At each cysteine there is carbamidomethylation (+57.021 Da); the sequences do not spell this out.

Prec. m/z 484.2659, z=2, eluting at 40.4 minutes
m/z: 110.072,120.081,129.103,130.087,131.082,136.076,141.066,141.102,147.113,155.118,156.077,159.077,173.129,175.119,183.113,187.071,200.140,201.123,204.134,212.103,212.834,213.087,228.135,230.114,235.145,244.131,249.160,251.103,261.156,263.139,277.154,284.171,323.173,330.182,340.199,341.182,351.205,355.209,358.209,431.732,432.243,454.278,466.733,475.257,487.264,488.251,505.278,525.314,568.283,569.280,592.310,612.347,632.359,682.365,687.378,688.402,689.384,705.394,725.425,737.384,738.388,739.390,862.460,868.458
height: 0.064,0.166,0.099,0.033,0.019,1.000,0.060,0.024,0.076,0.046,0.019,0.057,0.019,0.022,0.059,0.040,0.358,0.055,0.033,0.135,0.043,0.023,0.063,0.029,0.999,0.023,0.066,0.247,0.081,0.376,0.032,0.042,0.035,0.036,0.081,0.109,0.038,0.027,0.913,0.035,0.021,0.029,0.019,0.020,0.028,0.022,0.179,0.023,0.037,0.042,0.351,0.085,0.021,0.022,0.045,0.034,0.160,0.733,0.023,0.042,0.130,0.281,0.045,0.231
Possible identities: {"VYLSFPNK": "99%"}
Mods: none; Monoisotopic mass: 966.5175 Da; Precursor error: -0.2 ppm; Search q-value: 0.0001; Taxon: Danio rerio; Measured neutral mass: 966.517 Da; Order not shown by the fragments: none
Peak assignments:
120.081 imm(F)
129.103 y1-H2O
130.087 y1-NH3
136.076 imm(Y)
147.113 y1
173.129 int LS-CO
183.113 int LS-H2O
201.123 int LS
212.103 int PN
235.145 a2
244.131 y2-NH3
249.160 int YL-CO
261.156 y2
263.139 b2
277.154 int YL
340.199 y3-H2O
341.182 y3-NH3
358.209 y3
475.257 prec-H2O++
487.264 y4-H2O
488.251 y4-NH3
505.278 y4
592.310 y5
687.378 y6-H2O
705.394 y6
868.458 y7

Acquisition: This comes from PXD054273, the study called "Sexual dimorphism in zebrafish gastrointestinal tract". Sample source (organism): Danio rerio. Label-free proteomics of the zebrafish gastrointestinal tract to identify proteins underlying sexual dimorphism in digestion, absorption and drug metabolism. Sample conditions: material: gastrointestinal tract. Protein cleavage by trypsin. Note that the data were acquired on Q Exactive HF with HCD fragmentation.